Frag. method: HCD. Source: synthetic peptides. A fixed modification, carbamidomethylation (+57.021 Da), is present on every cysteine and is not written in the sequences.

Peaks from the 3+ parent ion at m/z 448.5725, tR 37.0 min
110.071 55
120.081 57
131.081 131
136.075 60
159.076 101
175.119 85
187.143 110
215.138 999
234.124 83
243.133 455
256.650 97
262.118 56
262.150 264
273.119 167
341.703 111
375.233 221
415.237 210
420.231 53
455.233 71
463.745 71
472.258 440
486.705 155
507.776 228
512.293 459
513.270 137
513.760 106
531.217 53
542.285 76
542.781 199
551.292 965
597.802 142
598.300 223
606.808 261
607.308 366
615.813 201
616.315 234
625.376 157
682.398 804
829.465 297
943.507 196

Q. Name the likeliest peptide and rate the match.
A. LESANFGLHISR, very high

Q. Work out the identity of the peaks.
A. 175.119 y1 +R, 262.150 y2 +S, 375.233 y3 +I, 512.293 y4 +H, 256.650 y4^2, 625.376 y5 +L, 682.398 y6 +G, 341.703 y6^2, 829.465 y7 +F, 415.237 y7^2, 943.507 y8 +N, 472.258 y8^2, 507.776 y9^2 +A, 551.292 y10^2 +S, 615.813 y11^2 +E, 243.133 b2 +LE, 463.745 y8-NH3^2, 542.285 y10-H2O^2, 542.781 y10-NH3^2, 606.808 y11-H2O^2, 215.138 a2, 131.081 SA-CO internal, 159.076 SA internal, 234.124 NF-CO internal, 262.118 NF internal, 273.119 SAN internal, 110.071 Imm-H, 120.081 Imm-F, 607.308 y11-H2O^2 iso1, 616.315 y11^2 iso1

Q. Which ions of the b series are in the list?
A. b2.